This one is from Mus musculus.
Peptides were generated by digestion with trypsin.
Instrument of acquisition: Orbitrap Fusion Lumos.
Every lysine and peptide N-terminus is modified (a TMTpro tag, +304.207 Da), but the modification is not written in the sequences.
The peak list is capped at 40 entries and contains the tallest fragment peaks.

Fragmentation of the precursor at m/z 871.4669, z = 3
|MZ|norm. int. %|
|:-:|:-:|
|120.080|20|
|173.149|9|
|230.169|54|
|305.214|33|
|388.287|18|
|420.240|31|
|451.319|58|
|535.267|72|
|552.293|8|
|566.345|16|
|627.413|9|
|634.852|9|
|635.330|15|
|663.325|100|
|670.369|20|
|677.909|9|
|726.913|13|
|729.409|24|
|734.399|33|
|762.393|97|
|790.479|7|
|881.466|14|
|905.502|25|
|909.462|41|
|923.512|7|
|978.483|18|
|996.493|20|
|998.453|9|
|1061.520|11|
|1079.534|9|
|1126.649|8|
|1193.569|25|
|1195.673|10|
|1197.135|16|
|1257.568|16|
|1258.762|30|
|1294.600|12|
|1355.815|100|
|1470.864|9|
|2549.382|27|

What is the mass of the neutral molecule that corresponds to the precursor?
2611.379 Da = 3 × (m/z − 1.00728).

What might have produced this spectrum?
DDQVFSM[Oxidation]NPPKYDK - high

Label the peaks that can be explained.
y6 (1355.82), b3 (663.33), b4 (762.39), b2 (535.27), y1 (451.32), b5 (909.46), a4 (734.40), whole tag (305.21), b1 (420.24), y5 (1258.76), b8-CH4SO (1193.57), int. PPKYD (905.50), y3 (729.41), b6 (996.49), Imm-F (120.08), b6-H2O (978.48), b8 (1257.57), y2 (566.35), a3 (635.33), a5 (881.47), y7-NH3 2+ (726.91), int. PPK (627.41), b7-CH4SO (1079.53), int. PPKY (790.48)

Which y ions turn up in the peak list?
y1, y2, y3, y5 and y6.

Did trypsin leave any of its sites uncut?
The peptide has 1, after K11.

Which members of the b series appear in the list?
b1, b2, b3, b4, b5, b6 and b8.

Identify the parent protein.
Myosin-4 (Myh4, Q5SX39), residues 74 to 87.